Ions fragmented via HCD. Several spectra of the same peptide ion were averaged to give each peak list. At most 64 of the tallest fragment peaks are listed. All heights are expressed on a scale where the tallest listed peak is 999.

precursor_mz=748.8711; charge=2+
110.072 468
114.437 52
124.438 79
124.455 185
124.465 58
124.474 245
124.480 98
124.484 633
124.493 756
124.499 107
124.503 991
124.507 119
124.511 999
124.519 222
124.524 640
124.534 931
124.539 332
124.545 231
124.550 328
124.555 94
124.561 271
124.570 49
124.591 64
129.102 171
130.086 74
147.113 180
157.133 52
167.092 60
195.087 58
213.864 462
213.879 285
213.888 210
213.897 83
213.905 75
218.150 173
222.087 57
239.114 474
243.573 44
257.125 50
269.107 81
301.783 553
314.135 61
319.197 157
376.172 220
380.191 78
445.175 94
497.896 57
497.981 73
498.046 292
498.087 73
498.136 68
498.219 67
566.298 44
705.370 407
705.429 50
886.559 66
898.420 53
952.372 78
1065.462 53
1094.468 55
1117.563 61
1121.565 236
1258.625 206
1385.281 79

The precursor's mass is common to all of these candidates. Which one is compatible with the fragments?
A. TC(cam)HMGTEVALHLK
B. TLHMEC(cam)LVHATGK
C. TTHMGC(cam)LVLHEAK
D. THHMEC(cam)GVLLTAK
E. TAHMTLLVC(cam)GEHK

Best fit: D
Matched fragment ions of the b and y series: 1 for A, 2 for B, 2 for C, 9 for D and 1 for E.

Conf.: 0.99
Fragment assignments: 239.114 (b2); 110.072 (imm. H); 1121.565 (y10); 376.172 (b3); 1258.625 (y11); 147.113 (y1); 218.150 (y2); 129.102 (y1-H2O); 319.197 (y3); 952.372 (b8); 130.086 (y1-NH3); 1065.462 (b9)